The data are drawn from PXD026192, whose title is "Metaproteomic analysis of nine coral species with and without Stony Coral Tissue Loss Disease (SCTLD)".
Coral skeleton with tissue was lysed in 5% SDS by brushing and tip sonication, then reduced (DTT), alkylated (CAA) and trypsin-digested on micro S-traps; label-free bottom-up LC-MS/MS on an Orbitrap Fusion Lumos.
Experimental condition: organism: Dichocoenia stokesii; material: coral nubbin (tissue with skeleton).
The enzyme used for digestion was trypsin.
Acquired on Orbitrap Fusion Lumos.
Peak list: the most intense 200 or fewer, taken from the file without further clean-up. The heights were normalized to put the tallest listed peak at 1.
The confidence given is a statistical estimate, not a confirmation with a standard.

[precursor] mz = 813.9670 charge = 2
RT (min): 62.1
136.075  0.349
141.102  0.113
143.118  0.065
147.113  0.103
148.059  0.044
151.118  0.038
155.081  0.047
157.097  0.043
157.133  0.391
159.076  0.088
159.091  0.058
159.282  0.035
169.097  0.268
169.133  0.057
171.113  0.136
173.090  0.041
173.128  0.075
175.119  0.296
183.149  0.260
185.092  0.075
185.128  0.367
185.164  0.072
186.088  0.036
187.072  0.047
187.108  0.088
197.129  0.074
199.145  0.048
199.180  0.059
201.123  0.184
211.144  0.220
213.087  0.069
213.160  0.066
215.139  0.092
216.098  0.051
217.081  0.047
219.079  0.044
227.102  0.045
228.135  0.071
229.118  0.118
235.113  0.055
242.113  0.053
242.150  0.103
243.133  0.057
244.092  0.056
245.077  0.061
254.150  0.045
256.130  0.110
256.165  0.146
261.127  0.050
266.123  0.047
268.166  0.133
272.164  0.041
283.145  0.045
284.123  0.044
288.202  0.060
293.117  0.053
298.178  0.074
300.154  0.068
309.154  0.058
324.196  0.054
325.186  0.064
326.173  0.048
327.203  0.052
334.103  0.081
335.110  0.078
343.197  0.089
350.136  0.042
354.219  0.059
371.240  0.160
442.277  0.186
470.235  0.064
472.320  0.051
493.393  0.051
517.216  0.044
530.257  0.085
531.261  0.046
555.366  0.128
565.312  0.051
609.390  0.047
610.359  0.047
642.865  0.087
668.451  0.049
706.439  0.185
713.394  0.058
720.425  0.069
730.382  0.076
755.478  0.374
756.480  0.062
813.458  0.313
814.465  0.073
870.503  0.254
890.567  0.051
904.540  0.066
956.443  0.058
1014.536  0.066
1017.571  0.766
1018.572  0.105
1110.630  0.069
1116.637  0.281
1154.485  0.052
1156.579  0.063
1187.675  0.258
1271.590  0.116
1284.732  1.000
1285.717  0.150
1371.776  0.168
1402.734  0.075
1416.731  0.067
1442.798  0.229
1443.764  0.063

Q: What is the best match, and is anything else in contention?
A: AIASPAVFN(deam)SLLAPVR (prob. 0.99)

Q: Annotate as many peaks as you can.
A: 1284.732 [y12] | 1017.571 [y9] | 157.133 [a2] | 755.478 [y7] | 185.128 [b2] | 175.119 [y1] | 1116.637 [y10] | 169.097 [internal PA] | 1187.675 [y11] | 870.503 [y8] | 1442.798 [y14] | 442.277 [y4] | 201.123 [internal SL] | 1371.776 [y13] | 371.240 [y3] | 256.165 [b3] | 171.113 [internal AV] | 268.166 [internal PAV] | 555.366 [y5] | 141.102 [internal PA-CO] | 256.130 [internal ASP] | 1018.572 [y9 isotope] | 343.197 [b4] | 159.076 [internal AS] | 642.865 [y12 2+] | 530.257 [internal PAVFN(deam)] | 173.128 [internal SL-CO] | 185.092 [internal SP] | 197.129 [internal PV] | 143.118 [internal AV-CO] | 325.186 [b4-H2O] | 756.480 [y7 isotope] | 713.394 [y14-NH3 2+] | 169.133 [internal PV-CO] | 668.451 [y6] | 610.359 [b7] | 531.261 [internal PAVFN(deam) isotope] | 157.097 [internal SP-CO] | 350.136 [internal FN(deam)S]

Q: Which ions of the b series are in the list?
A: b2, b3, b4 and b7.

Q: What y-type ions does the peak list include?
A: y1, y3, y4, y5, y6, y7, y8, y9, y10, y11, y12, y13 and y14.

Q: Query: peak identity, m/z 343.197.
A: Peak at m/z 343.197, assigned b4: the first 4 residues (AIAS), charge 1+.

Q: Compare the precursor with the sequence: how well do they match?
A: Referenced to the computed m/z of 813.9643, the error is +3.3 ppm.